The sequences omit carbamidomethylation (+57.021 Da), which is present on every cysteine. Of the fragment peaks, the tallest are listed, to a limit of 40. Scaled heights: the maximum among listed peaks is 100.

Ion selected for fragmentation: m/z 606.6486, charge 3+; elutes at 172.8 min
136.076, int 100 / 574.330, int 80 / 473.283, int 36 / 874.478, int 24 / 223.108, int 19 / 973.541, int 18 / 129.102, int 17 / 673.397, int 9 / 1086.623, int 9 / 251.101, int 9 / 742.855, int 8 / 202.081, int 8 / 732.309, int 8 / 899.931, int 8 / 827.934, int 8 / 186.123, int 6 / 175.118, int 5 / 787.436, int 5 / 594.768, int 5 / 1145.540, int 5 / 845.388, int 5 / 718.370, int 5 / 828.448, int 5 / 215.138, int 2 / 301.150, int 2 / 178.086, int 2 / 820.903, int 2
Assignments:
y1 +R	175.118
y4 +GQL	473.283
y5 +T	574.330
y6 +V	673.397
y7 +N	787.436
y8 +S	874.478
y9 +V	973.541
y10 +I	1086.623
y15(2+)	827.934
b2 +YS	251.101
b6	732.309
b7 +I	845.388
b10 +VSN	1145.540
a2	223.108
SN internal	202.081
SNV internal	301.150
imm. Y	136.076
Best hit: YSNVMHIVSNVTGQLR
Assignment confidence: high, 99%
Next best: none close
Chemical formula: C78H128N24O24S | Bonds covered: 10 of 15 | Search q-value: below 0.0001 | Taxon: Pseudomonas putida

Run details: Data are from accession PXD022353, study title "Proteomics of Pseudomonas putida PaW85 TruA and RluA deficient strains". The analysed material came from Pseudomonas putida KT2440. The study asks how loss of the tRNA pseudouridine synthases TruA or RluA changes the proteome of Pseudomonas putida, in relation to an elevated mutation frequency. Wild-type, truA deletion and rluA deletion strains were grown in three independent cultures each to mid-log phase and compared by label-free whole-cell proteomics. Conditions of this sample: strain: PaW85 (KT2440 isogenic); material: whole cells; genotype: wild type; medium: M9 glucose + casamino acids; time: mid-log phase. Protease for the digest: trypsin. The peptides were measured on LTQ Orbitrap XL.